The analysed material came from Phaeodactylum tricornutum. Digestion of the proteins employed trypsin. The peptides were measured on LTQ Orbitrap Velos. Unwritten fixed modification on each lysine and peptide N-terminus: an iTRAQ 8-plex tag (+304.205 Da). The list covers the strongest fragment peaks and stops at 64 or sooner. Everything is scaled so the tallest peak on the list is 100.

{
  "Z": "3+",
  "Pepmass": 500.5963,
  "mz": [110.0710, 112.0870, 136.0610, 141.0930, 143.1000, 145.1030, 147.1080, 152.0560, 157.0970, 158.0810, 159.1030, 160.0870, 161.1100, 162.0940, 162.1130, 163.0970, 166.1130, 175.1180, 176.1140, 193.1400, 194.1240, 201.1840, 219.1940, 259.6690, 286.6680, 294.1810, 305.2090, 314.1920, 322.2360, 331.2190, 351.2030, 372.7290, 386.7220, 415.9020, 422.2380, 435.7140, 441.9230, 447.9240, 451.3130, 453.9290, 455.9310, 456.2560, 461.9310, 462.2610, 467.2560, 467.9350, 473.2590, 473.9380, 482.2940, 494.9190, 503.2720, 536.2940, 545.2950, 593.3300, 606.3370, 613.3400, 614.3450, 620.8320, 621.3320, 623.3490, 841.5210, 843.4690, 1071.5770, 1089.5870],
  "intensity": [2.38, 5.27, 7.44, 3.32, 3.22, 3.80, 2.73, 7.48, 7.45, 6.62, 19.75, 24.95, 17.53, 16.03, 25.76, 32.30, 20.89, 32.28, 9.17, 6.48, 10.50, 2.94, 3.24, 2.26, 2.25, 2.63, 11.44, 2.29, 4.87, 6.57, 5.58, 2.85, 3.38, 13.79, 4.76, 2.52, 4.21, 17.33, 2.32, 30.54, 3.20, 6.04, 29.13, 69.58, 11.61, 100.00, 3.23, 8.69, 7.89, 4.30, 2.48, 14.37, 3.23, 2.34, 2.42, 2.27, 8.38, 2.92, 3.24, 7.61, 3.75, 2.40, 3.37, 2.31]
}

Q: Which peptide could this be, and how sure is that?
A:
#1 RGS[+79.9663]NAAIDRR - high

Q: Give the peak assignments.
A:
precursor-H3PO4+++	467.94
y1	175.12
y2++	166.11
b8-H3PO4++	536.29
tag ion	305.21
b9-H3PO4++	614.35
y2	331.22
int(AIDR)	456.26
y6++	351.20
immonium R-NH3	112.09
b6-H3PO4++	422.24
precursor-NH3+++	494.92
b5-H3PO4++	386.72
b8-H3PO4	1071.58
b3-H3PO4++	294.18
b5++	435.71
b6-H3PO4	843.47
y2-NH3	314.19
y5-NH3	613.34
b2++	259.67

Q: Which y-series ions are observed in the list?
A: y1, y2 and y6.

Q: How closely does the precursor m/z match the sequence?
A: Error in ppm: -0.1 (calculated m/z 500.5964).

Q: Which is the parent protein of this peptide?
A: MI domain-containing protein (PHATRDRAFT_11785, B7FWN2), residues 619 to 628.